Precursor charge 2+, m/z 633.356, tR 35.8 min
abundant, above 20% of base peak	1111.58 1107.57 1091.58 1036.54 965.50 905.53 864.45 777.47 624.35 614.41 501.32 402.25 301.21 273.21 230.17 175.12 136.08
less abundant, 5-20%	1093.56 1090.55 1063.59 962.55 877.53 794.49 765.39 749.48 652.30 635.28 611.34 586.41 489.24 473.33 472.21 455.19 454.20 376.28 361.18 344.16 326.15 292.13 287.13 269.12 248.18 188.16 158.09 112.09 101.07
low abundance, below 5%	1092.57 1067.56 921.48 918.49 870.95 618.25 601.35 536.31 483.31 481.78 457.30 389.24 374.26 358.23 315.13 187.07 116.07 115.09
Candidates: {"(tmt)-ATVLYQGER": "firm, 99%"}
Mods: a TMT 6/10/11-plex tag on the N-terminus
Calculated mass: 1264.6978 Da
Backbone bonds with an ion: 8 of 8
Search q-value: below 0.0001
Protein: Beta-2-glycoprotein 1 (APOH, A0ABI7X0V5)
Location: 271-279
Species: Felis catus
Precursor neutral mass: 1264.697 Da
Residues whose order the peaks leave open: none
Identified fragments:
101.07  imm Q
112.09  imm R-NH3
136.08  imm Y
158.09  y1-NH3
175.12  y1
187.07  int GE
230.17  whole tag
273.21  a1
287.13  y2-NH3
292.13  int YQ
301.21  b1
315.13  int QGE
344.16  y3-NH3
361.18  y3
374.26  a2
402.25  b2
472.21  y4-NH3
473.33  a3
483.31  b3-H2O
489.24  y4
501.32  b3
586.41  a4
614.41  b4
624.35  p-H2O^2+
635.28  y5-NH3
652.30  y5
749.48  a5
765.39  y6
777.47  b5
864.45  y7
877.53  a6
905.53  b6
962.55  b7
965.50  y8
1091.58  b8

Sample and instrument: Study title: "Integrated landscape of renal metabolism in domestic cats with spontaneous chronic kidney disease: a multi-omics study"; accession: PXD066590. Sample source (organism): Felis catus. The sample: material: kidney cortex. Proteins were subjected to digestion with trypsin. The mass spectrometer was Orbitrap Fusion Lumos.